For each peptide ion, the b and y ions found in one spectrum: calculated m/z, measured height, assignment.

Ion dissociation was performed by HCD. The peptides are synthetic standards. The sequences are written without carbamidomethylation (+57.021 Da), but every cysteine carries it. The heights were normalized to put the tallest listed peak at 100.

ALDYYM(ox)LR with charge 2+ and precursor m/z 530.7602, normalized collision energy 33
876.3920 = 100.0 "y6",
185.1284 = 43.3 "b2",
598.3018 = 43.3 "y4",
761.3651 = 42.4 "y5",
435.2384 = 26.7 "y3",
300.1554 = 26.5 "b3",
175.1190 = 21.1 "y1",
288.2030 = 11.7 "y2",
381.1862 = 2.9 "y5++",
989.4761 = 2.7 "y7",
463.2187 = 0.7 "b4",
299.6545 = 0.7 "y4++"

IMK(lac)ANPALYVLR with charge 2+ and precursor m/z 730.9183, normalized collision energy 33
831.5087 = 100.0 "y7",
1016.5887 = 85.2 "y9",
945.5516 = 62.7 "y8",
1216.7048 = 46.8 "y10",
445.2479 = 28.8 "b3",
175.1190 = 12.9 "y1",
550.3348 = 9.2 "y4",
387.2714 = 7.3 "y3",
245.1318 = 7.2 "b2",
734.4559 = 7.0 "y6",
663.4188 = 6.0 "y5",
516.2850 = 4.9 "b4",
630.3279 = 4.2 "b5",
288.2030 = 4.2 "y2",
456.2546 = 3.2 "b8++",
608.8561 = 3.2 "y10++",
1347.7454 = 3.1 "y11",
416.2580 = 1.6 "y7++",
473.2794 = 1.3 "y8++"

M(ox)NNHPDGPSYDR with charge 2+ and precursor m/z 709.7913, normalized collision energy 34
610.2402 = 100.0 "b5",
262.0856 = 40.6 "b2",
513.1874 = 10.9 "b4",
175.1190 = 4.7 "y1"

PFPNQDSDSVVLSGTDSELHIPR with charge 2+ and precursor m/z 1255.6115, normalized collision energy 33
1211.6014 = 100.0 "y11",
272.1717 = 80.5 "y2",
1133.5509 = 56.3 "y21++",
1324.6855 = 56.2 "y12",
1423.7540 = 49.7 "y13",
851.4734 = 46.0 "y7",
175.1190 = 42.4 "y1",
1124.5695 = 31.6 "y10",
901.3687 = 30.1 "b8",
1609.8544 = 27.7 "y15",
245.1284 = 27.7 "b2"

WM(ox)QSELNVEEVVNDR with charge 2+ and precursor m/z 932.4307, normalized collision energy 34
1073.5222 = 100.0 "y9",
175.1190 = 93.0 "y1",
1186.6062 = 92.5 "y10",
1530.7395 = 82.6 "y13",
860.4108 = 82.3 "y7",
1402.6809 = 79.4 "y12",
959.4792 = 55.4 "y8",
1315.6488 = 48.7 "y11",
334.1220 = 48.3 "b2",
731.3682 = 43.8 "y6",
503.2572 = 38.1 "y4",
404.1888 = 37.9 "y3",
602.3256 = 33.8 "y5",
462.1806 = 13.7 "b3",
290.1459 = 10.3 "y2"

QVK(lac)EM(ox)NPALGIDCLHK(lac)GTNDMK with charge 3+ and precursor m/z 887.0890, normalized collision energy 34
278.1533 = 100.0 "y2",
147.1128 = 93.2 "y1",
1002.4673 = 70.0 "y8",
665.2923 = 60.5 "y6",
865.4084 = 58.4 "y7",
228.1343 = 32.0 "b2",
428.2504 = 25.3 "b3",
1560.7145 = 20.1 "y13",
608.2708 = 15.1 "y5",
1115.5514 = 13.6 "y9",
780.8609 = 13.3 "y13++"